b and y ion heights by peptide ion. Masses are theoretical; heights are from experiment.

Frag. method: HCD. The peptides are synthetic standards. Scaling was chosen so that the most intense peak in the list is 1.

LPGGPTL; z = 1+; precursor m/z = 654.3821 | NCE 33
mz[211.144] = 0.090 (b2+)
mz[233.150] = 0.030 (y2+)
mz[325.187] = 0.080 (b4+)
mz[330.202] = 0.330 (y3+)
mz[387.224] = 0.100 (y4+)
mz[444.245] = 0.050 (y5+)
mz[523.287] = 0.150 (b6+)
mz[541.298] = 1.000 (y6+)

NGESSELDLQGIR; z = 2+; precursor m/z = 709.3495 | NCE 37
mz[172.072] = 0.430 (b2+)
mz[175.119] = 0.290 (y1+)
mz[288.203] = 0.030 (y2+)
mz[301.114] = 0.410 (b3+)
mz[345.224] = 0.290 (y3+)
mz[388.146] = 0.020 (b4+)
mz[473.283] = 0.260 (y4+)
mz[586.367] = 0.930 (y5+)
mz[701.394] = 0.630 (y6+)
mz[814.478] = 0.700 (y7+)
mz[943.521] = 0.420 (y8+)
mz[1030.553] = 0.530 (y9+)
mz[1117.585] = 1.000 (y10+)
mz[1246.627] = 0.090 (y11+)
mz[1303.649] = 0.030 (y12+)

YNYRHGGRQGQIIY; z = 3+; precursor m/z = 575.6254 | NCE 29
mz[182.081] = 0.250 (y1+)
mz[295.165] = 0.090 (y2+)
mz[595.284] = 0.020 (b10++)
mz[659.313] = 0.870 (b11++)
mz[715.855] = 1.000 (b12++)
mz[724.381] = 0.030 (y12++)
mz[772.397] = 0.370 (b13++)
mz[781.403] = 0.030 (y13++)

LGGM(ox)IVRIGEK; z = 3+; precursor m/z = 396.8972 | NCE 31
mz[147.113] = 0.352 (y1+)
mz[171.113] = 0.141 (b2+)
mz[228.134] = 0.028 (b3+)
mz[276.155] = 0.042 (y2+)
mz[333.177] = 0.113 (y3+)
mz[351.219] = 0.028 (y6++)
mz[375.170] = 0.070 (b4+)
mz[407.761] = 0.099 (y7++)
mz[446.261] = 0.085 (y4+)
mz[481.279] = 0.141 (y8++)
mz[509.789] = 0.239 (y9++)
mz[538.300] = 1.000 (y10++)
mz[602.362] = 0.211 (y5+)
mz[701.430] = 0.366 (y6+)
mz[743.423] = 0.028 (b7+)
mz[814.515] = 0.253 (y7+)

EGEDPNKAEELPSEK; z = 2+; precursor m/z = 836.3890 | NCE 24
mz[147.113] = 0.154 (y1+)
mz[276.155] = 0.038 (y2+)
mz[363.187] = 0.077 (y3+)
mz[431.141] = 0.269 (b4+)
mz[460.240] = 1.000 (y4+)
mz[550.231] = 0.077 (b10++)
mz[573.324] = 0.269 (y5+)
mz[621.322] = 1.000 (y11++)
mz[678.836] = 0.385 (y12++)
mz[702.367] = 0.077 (y6+)
mz[771.868] = 0.500 (y14++)
mz[831.409] = 0.077 (y7+)
mz[902.447] = 0.192 (y8+)
mz[970.411] = 0.077 (b9+)
mz[1099.454] = 0.308 (b10+)
mz[1212.538] = 0.577 (b11+)
mz[1241.637] = 0.385 (y11+)

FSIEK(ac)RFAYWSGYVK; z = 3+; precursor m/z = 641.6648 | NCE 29
mz[147.113] = 0.080 (y1+)
mz[235.108] = 0.150 (b2+)
mz[246.181] = 0.070 (y2+)
mz[402.224] = 0.010 (b6++)
mz[466.266] = 0.050 (y4+)
mz[475.758] = 0.010 (b7++)
mz[477.234] = 0.010 (b4+)
mz[511.277] = 0.010 (b8++)
mz[553.298] = 0.130 (y5+)
mz[592.809] = 0.010 (b9++)
mz[638.827] = 0.070 (y10++)
mz[685.848] = 0.020 (b10++)
mz[723.880] = 0.270 (y11++)
mz[739.377] = 0.150 (y6+)
mz[788.401] = 0.660 (y12++)
mz[803.441] = 0.010 (b6+)
mz[844.943] = 0.850 (y13++)
mz[888.459] = 1.000 (y14++)
mz[902.441] = 0.110 (y7+)
mz[950.509] = 0.030 (b7+)
mz[973.478] = 0.040 (y8+)
mz[1021.547] = 0.050 (b8+)
mz[1120.546] = 0.010 (y9+)
mz[1184.610] = 0.030 (b9+)

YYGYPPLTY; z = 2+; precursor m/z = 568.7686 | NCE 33
mz[182.081] = 1.000 (y1+)
mz[283.129] = 0.440 (y2+)
mz[327.134] = 0.170 (b2+)
mz[384.155] = 0.230 (b3+)
mz[493.266] = 0.100 (y4+)
mz[547.219] = 0.080 (b4+)
mz[590.318] = 0.420 (y5+)
mz[644.271] = 0.100 (b5+)
mz[741.324] = 0.060 (b6+)
mz[810.403] = 0.050 (y7+)
mz[854.408] = 0.110 (b7+)

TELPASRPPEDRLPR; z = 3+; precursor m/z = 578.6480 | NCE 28
mz[175.119] = 0.020 (y1+)
mz[231.098] = 0.490 (b2+)
mz[271.182] = 0.100 (y4++)
mz[328.696] = 0.260 (y5++)
mz[344.182] = 0.090 (b3+)
mz[490.270] = 0.040 (y8++)
mz[541.357] = 0.030 (y4+)
mz[611.836] = 0.030 (y10++)
mz[647.355] = 0.040 (y11++)
mz[695.881] = 1.000 (y12++)
mz[752.423] = 0.210 (y13++)
mz[755.405] = 0.020 (b7+)
mz[816.944] = 0.020 (y14++)
mz[1078.553] = 0.070 (b10+)
mz[1193.580] = 0.020 (b11+)

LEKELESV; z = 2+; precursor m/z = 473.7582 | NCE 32
mz[118.086] = 0.940 (y1+)
mz[205.118] = 0.700 (y2+)
mz[243.134] = 0.870 (b2+)
mz[371.229] = 0.230 (b3+)
mz[500.271] = 0.320 (b4+)
mz[613.356] = 0.100 (b5+)
mz[704.383] = 1.000 (y6+)
mz[742.398] = 0.110 (b6+)
mz[829.430] = 0.230 (b7+)
mz[833.425] = 0.540 (y7+)